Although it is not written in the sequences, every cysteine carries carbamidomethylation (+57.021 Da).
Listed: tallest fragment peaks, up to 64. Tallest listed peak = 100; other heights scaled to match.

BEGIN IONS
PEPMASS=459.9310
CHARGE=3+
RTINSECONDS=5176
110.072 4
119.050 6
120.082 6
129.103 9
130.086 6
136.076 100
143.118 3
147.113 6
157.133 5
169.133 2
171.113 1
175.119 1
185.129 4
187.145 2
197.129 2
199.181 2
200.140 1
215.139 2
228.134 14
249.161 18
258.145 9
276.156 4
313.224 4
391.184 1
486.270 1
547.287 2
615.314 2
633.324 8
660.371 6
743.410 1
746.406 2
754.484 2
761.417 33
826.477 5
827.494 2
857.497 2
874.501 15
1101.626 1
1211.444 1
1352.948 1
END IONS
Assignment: YLGGLITIRDEK
Confidence: secure
Bonds covered: 8 of 11 | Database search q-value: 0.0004 | Source protein: ABC transporter domain-containing protein (HMPREF9195_00035, A0AA87NUV6) | Measured neutral mass: 1376.771 Da | Stretches of unproven order: Y1-L2, G3-L5
Assigned peaks: {"136.08": "imm(Y)", "761.42": "y6", "249.16": "a2", "874.50": "y7", "228.13": "int. LGG", "129.10": "y1-H2O", "258.15": "y2-H2O", "147.11": "y1", "660.37": "y5", "130.09": "y1-NH3", "276.16": "y2", "143.12": "int. LG-CO", "187.15": "int. IT-CO", "215.14": "int. IT", "547.29": "y4", "197.13": "int. IT-H2O", "171.11": "int. LG", "1101.63": "y10", "486.27": "b5-H2O", "391.18": "y3", "743.41": "y6-H2O"}

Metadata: Sample details: organism: Treponema sp. T19; material: cell pellet. Enzyme: trypsin. Data acquired on Q Exactive.